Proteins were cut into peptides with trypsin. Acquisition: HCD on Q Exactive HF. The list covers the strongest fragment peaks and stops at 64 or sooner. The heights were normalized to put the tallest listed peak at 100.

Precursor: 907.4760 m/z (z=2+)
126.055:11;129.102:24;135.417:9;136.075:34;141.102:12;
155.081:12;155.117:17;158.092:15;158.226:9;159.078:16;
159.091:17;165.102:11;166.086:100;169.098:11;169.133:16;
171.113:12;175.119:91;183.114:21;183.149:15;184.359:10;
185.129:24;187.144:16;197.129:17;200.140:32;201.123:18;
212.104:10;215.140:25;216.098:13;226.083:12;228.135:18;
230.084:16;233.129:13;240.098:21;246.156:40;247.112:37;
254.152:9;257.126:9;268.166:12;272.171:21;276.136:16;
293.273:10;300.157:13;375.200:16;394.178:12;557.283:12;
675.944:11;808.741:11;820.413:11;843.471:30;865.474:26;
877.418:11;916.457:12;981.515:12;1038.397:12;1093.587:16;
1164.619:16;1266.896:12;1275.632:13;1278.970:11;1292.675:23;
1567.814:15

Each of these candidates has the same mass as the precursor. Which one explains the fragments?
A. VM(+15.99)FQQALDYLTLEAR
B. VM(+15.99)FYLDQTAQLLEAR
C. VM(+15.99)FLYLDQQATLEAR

Option A: VM(+15.99)FQQALDYLTLEAR.

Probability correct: 0.90
Peak identities:
136.075: imm. Y
158.092: y1-NH3
175.119: y1
183.114: b2-CH4SO
246.156: y2
247.112: b2
300.157: internal ALD
375.200: y3
394.178: b3
865.474: y7
1093.587: y9
1164.619: y10
1292.675: y11
1567.814: y13